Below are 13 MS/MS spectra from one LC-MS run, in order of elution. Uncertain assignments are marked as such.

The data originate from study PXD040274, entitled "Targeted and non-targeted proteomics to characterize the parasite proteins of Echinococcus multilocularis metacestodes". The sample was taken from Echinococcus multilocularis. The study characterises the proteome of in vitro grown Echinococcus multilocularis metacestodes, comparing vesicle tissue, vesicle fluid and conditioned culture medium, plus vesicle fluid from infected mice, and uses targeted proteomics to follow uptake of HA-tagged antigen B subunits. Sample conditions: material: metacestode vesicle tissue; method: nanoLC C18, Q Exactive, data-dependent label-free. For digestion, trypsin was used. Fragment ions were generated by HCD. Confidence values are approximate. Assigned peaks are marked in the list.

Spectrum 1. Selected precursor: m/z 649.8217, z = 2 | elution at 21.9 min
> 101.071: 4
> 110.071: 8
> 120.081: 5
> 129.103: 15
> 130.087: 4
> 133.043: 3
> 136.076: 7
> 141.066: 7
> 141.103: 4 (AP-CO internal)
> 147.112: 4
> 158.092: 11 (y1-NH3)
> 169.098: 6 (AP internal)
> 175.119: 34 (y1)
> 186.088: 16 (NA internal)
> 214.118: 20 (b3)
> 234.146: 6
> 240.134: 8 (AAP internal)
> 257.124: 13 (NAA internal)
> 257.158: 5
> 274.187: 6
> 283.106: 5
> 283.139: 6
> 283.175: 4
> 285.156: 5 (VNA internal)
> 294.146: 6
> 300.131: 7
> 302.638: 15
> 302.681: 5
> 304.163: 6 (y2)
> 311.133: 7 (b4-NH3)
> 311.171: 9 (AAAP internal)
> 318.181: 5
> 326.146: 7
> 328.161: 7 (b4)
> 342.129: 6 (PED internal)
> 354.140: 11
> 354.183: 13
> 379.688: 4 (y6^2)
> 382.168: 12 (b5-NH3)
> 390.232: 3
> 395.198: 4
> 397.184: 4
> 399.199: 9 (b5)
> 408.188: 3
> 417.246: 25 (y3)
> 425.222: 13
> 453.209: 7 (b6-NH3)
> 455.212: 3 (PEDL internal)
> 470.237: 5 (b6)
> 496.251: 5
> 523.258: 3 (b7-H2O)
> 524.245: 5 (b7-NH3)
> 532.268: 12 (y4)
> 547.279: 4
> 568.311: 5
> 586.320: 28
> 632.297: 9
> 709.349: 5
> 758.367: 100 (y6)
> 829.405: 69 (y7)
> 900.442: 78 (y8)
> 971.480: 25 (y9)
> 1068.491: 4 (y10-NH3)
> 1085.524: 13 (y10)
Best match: GGVNAAAPEDLER (high)
Elemental formula: C53H87N17O21
Explained intensity: 69%
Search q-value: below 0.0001
Taxon: Echinococcus multilocularis

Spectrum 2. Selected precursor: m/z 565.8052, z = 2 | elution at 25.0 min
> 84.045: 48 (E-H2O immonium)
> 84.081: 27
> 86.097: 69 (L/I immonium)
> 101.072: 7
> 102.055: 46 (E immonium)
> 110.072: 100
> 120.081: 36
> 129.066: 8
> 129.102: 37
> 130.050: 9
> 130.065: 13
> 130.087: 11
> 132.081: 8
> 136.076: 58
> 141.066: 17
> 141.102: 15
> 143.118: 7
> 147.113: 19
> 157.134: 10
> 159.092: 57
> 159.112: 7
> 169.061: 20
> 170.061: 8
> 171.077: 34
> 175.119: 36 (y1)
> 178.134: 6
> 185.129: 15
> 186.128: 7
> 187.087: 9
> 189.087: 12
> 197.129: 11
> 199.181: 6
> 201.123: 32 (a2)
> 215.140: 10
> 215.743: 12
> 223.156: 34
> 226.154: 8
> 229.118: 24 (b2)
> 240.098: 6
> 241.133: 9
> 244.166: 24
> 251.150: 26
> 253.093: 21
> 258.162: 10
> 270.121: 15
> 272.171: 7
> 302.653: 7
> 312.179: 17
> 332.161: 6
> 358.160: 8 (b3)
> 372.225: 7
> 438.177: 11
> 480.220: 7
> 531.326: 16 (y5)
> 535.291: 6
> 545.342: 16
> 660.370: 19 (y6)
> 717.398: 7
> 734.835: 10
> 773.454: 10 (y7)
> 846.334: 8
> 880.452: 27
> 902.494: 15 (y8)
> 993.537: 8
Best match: VEELEATIAR (low); else VEELNAEKAK (low); else VEELDKLER (very low)

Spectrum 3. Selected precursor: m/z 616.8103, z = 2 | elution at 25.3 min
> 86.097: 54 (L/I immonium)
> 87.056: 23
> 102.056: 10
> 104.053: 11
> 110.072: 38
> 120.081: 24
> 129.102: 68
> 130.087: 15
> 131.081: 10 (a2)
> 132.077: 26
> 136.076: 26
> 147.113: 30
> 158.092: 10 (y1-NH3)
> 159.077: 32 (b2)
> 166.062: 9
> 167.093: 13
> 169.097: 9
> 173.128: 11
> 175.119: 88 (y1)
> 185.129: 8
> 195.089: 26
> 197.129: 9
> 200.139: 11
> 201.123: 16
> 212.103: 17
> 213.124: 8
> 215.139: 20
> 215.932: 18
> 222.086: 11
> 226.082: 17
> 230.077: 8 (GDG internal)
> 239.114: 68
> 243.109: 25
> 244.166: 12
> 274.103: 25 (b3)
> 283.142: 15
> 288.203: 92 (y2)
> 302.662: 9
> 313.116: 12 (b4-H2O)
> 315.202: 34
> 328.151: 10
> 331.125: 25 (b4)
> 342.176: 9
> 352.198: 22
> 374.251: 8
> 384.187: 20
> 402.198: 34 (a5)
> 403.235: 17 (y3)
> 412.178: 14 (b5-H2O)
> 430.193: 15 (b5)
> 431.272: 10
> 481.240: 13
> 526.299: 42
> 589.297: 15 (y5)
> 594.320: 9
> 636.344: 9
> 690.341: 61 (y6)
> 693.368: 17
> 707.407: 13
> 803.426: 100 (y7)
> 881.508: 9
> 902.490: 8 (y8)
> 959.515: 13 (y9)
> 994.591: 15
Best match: TGDGVITADDLR (high)
Elemental formula: C50H85N15O21
Explained intensity: 43%
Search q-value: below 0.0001
Taxon: Echinococcus multilocularis

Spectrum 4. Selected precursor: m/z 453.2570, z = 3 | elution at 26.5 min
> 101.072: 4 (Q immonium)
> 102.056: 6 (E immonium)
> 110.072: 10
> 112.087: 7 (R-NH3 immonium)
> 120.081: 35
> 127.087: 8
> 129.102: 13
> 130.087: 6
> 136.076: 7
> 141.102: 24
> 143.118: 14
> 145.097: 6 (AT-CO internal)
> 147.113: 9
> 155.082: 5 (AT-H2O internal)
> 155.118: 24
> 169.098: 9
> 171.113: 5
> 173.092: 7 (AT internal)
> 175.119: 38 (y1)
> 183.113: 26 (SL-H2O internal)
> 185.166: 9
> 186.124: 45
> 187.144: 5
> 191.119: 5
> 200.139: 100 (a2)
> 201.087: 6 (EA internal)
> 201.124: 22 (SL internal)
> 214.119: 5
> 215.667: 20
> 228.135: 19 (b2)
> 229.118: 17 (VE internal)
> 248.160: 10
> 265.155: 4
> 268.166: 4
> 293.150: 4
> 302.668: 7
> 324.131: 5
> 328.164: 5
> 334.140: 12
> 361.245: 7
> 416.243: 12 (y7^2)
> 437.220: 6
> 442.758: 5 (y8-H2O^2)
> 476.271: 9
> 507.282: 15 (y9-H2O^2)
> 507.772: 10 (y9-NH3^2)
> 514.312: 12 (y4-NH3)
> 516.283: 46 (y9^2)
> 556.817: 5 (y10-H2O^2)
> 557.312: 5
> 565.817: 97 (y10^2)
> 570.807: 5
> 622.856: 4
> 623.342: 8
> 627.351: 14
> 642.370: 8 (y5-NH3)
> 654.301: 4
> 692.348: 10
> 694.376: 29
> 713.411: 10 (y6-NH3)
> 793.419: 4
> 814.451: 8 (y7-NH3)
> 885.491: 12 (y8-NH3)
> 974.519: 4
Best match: NIVEATAQSLRR (fairly high)
Elemental formula: C56H100N20O19
Explained intensity: 55%
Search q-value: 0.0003
Taxon: Echinococcus multilocularis

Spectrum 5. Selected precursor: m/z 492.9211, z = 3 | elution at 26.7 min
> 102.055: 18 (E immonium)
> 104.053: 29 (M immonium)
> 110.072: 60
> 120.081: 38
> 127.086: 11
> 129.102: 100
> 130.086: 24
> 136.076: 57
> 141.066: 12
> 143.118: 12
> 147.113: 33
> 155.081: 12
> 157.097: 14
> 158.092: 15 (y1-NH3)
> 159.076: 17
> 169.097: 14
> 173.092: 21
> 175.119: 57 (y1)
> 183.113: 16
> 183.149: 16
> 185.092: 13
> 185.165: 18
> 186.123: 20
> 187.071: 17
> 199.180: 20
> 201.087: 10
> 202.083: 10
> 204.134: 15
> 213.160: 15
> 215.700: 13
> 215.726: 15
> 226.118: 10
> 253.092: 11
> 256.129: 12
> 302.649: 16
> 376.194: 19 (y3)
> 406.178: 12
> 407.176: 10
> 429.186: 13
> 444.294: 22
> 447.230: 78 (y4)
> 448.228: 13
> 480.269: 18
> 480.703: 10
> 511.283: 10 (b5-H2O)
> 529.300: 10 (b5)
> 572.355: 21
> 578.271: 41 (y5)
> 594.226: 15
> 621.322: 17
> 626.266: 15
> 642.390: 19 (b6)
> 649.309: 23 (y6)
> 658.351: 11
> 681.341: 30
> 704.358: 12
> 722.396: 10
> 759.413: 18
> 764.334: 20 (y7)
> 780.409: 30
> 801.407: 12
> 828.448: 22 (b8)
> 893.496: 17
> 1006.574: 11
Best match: KLEASLADAMANSR (high)
Elemental formula: C60H105N19O22S
Explained intensity: 27%
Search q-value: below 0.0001
Taxon: Echinococcus multilocularis

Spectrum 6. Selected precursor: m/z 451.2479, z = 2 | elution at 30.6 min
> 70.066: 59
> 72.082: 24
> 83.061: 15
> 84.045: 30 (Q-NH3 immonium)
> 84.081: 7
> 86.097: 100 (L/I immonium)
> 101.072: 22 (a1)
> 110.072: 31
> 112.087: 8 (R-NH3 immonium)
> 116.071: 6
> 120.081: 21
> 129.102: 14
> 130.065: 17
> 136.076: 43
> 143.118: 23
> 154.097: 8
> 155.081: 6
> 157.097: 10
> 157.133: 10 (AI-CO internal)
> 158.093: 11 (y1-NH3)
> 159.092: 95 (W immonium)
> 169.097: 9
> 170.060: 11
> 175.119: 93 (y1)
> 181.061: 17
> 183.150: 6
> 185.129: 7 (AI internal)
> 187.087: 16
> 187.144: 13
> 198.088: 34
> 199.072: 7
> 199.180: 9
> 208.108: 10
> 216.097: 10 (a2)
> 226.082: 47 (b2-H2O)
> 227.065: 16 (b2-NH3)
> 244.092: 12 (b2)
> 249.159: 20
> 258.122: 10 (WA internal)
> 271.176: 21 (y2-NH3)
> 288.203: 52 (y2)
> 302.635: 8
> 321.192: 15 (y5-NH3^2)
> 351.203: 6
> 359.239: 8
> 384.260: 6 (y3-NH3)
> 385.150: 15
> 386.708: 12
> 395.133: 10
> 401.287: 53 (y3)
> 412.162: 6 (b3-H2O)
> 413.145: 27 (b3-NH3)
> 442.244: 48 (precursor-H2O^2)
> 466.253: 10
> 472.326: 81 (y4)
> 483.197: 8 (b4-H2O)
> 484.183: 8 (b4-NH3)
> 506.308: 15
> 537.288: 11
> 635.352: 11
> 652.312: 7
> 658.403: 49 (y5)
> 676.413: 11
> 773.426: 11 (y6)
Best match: QDWAILR (high)
Elemental formula: C41H64N12O11
Explained intensity: 61%
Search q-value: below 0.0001
Taxon: Echinococcus multilocularis

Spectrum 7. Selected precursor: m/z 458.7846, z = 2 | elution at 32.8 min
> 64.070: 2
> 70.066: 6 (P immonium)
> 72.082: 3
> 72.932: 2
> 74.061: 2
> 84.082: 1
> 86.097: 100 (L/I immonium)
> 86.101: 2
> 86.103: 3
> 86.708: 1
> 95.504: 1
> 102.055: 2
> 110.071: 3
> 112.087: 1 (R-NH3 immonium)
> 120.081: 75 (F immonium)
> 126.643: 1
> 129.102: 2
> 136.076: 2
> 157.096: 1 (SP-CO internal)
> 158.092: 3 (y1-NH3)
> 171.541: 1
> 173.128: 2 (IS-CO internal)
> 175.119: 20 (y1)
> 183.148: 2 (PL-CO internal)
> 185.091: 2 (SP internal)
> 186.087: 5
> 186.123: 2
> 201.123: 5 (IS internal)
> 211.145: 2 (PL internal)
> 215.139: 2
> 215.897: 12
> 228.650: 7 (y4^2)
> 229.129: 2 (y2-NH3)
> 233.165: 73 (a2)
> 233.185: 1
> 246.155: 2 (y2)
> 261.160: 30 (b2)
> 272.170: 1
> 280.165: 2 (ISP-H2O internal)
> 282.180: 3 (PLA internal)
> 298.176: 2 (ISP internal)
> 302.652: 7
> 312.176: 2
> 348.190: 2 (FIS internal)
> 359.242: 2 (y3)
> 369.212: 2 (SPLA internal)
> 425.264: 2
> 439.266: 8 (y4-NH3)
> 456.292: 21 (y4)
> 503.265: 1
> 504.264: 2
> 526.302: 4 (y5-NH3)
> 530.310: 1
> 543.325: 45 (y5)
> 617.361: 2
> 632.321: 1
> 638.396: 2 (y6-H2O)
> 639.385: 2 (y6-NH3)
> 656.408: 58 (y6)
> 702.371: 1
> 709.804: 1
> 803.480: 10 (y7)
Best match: LFISPLAR (high)
Elemental formula: C44H73N11O10
Explained intensity: 87%
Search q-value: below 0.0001
Taxon: Echinococcus multilocularis

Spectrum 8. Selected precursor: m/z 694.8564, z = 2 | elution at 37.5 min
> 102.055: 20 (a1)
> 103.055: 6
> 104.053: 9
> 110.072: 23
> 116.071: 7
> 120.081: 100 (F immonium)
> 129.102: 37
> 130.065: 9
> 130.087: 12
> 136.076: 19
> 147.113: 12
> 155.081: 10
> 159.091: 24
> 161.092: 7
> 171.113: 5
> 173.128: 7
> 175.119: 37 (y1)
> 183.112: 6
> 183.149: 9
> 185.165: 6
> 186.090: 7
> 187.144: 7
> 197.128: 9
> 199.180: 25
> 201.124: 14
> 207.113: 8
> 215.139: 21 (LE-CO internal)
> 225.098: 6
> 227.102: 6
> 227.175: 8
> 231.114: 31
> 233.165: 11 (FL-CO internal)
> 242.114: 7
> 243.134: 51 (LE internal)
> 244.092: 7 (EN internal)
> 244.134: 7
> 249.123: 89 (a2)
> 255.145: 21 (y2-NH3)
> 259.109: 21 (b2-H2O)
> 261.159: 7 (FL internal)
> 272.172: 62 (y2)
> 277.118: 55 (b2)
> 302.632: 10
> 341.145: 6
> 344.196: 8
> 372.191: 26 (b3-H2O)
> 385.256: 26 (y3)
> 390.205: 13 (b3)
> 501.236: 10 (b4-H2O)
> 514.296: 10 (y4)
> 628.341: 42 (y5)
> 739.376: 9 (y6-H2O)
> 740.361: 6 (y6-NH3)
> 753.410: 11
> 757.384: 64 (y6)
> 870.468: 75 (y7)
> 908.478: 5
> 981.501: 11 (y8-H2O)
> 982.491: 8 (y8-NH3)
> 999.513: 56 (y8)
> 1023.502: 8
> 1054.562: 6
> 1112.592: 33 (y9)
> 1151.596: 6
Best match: EFLELENELPR (high)
Elemental formula: C62H97N15O21
Explained intensity: 69%
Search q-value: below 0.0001
Taxon: Echinococcus multilocularis

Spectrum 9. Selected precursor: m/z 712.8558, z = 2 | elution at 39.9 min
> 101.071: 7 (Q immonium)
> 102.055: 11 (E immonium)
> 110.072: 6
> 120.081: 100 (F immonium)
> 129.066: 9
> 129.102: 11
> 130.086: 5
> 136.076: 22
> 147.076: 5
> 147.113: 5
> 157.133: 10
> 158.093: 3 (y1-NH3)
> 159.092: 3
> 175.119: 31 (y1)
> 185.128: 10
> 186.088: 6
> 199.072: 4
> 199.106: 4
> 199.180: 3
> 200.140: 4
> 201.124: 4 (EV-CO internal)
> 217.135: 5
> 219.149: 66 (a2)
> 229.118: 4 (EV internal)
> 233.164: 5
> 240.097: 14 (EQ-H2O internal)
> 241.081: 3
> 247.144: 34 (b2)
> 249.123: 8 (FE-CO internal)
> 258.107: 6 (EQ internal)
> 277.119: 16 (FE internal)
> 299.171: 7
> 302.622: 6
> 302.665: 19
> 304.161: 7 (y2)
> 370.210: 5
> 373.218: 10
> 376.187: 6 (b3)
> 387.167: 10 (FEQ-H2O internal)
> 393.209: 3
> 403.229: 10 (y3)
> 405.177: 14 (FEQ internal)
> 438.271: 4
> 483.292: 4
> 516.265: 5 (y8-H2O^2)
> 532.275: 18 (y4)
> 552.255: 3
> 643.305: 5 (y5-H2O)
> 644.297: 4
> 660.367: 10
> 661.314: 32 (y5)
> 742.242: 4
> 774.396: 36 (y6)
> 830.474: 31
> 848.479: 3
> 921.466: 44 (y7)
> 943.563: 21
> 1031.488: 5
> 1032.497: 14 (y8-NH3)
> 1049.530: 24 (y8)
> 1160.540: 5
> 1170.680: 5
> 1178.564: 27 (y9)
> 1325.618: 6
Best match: VFEQFLEEVER (high)
Elemental formula: C65H97N15O21
Explained intensity: 67%
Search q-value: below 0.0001
Taxon: Echinococcus multilocularis
Probable second peptide in the scan: ALANLLGLSTVPTR, charge 2, m/z 713.42; its peaks: 185.128 (b2), 370.210 (b4), 373.218 (y3), 483.292 (b5), 660.367 (y6), 830.474 (y8), 1170.680 (y11)

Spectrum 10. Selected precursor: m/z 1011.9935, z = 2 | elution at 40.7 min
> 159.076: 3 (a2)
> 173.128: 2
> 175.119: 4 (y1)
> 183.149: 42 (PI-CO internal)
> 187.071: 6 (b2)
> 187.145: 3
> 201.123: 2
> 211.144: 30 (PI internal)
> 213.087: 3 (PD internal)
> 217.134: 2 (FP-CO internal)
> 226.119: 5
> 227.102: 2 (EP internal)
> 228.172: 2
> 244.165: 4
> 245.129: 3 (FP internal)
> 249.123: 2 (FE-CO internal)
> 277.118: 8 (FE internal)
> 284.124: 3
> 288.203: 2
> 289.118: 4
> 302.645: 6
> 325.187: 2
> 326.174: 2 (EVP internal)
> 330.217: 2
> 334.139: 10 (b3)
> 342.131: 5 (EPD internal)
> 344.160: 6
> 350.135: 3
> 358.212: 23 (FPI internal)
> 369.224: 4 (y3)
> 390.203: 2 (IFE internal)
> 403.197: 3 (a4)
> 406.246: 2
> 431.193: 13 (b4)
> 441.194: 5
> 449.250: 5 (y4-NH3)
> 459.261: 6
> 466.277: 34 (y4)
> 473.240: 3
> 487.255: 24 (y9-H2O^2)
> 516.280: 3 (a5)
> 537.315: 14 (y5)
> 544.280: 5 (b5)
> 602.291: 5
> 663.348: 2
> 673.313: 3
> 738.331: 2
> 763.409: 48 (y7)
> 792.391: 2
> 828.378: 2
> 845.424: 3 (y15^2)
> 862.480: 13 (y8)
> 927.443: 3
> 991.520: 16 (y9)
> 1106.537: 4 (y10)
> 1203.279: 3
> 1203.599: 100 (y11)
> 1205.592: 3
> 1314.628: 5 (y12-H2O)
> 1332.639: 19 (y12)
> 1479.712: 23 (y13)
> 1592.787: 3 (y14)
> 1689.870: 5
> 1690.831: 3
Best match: DAFPIFEPDEVPEAPPPR (high)
Elemental formula: C94H135N21O29
Explained intensity: 83%
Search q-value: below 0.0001
Taxon: Echinococcus multilocularis

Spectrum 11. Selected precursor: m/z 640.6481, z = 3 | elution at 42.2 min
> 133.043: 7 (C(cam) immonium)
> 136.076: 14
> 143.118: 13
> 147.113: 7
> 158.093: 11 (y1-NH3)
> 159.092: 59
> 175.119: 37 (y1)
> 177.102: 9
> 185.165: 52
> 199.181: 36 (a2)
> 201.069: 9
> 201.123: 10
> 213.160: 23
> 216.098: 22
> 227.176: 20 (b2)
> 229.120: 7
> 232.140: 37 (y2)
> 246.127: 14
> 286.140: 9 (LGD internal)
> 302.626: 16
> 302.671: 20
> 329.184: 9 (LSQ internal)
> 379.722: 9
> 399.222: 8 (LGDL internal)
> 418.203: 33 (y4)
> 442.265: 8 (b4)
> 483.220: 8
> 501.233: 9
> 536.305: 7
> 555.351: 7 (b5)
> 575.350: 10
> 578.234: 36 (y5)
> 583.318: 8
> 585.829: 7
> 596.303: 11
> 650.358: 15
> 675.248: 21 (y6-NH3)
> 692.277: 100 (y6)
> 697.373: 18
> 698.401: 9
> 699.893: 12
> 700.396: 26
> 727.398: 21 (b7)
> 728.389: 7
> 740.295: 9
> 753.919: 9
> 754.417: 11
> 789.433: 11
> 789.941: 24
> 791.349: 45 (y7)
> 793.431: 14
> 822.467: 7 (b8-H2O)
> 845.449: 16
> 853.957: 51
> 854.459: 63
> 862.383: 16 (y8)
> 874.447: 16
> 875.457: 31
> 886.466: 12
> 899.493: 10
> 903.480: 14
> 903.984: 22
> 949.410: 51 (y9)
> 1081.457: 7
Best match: LLSQLGDLMSAVNC(+57.02)GEGR (high)
Elemental formula: C78H134N24O28S2
Explained intensity: 41%
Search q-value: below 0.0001
Taxon: Echinococcus multilocularis

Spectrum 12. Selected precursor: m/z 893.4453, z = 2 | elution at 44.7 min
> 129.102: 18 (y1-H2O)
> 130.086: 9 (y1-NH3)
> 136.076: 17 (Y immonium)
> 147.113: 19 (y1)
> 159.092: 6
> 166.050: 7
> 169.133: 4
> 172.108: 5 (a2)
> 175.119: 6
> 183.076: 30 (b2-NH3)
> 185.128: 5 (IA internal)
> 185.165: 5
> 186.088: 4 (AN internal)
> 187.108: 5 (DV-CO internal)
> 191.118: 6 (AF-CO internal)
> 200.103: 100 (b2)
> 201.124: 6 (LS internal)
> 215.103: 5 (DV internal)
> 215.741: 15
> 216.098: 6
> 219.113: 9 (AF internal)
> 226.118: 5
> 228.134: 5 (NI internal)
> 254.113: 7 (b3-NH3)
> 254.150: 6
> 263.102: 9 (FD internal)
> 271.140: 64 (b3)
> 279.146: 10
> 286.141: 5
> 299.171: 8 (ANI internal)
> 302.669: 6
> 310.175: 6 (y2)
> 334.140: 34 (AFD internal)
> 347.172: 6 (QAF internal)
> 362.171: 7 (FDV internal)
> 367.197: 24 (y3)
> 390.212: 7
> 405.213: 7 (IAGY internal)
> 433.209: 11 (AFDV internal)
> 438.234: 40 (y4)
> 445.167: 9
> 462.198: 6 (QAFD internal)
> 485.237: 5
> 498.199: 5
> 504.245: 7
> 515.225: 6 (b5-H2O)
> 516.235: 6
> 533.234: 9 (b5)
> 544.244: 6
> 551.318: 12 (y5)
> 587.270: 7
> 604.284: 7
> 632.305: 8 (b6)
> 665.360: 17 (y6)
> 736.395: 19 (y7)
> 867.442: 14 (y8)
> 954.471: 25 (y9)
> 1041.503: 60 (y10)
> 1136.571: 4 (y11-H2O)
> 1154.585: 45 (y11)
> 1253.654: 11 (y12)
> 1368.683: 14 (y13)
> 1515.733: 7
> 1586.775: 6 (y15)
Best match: AQAFDVLSSMANIAGYK (high)
Elemental formula: C79H124N20O25S
Explained intensity: 83%
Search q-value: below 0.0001
Taxon: Echinococcus multilocularis

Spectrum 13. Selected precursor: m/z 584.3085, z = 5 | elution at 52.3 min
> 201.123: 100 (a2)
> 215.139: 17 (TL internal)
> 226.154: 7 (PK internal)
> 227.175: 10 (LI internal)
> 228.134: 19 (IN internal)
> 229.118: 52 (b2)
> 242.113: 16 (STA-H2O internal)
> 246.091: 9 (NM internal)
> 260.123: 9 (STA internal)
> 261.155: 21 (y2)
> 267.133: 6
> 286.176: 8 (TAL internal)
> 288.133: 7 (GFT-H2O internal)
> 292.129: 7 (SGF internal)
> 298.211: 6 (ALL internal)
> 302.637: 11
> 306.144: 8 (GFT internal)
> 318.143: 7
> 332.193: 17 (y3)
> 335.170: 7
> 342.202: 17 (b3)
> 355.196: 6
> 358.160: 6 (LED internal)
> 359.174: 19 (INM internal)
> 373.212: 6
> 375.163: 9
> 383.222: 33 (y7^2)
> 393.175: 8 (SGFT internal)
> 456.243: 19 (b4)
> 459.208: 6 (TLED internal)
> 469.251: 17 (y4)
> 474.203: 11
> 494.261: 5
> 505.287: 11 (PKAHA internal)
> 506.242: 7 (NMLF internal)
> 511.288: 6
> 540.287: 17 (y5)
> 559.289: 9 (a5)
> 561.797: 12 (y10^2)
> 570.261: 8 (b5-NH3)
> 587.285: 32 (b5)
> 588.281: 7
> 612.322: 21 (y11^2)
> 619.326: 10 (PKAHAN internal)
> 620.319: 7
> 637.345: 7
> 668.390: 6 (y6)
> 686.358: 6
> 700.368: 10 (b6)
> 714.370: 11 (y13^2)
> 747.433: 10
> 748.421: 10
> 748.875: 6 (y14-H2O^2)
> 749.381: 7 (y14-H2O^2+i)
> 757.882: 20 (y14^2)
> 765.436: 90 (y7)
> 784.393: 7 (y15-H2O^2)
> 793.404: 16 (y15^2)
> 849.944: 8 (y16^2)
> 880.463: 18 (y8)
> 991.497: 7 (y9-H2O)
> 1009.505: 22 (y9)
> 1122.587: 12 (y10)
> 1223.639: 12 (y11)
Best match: DLINMLFSTALLASGFTLEDPKAHANK (high)
Elemental formula: C131H209N33O40S
Explained intensity: 87%
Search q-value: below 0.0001
Taxon: Echinococcus multilocularis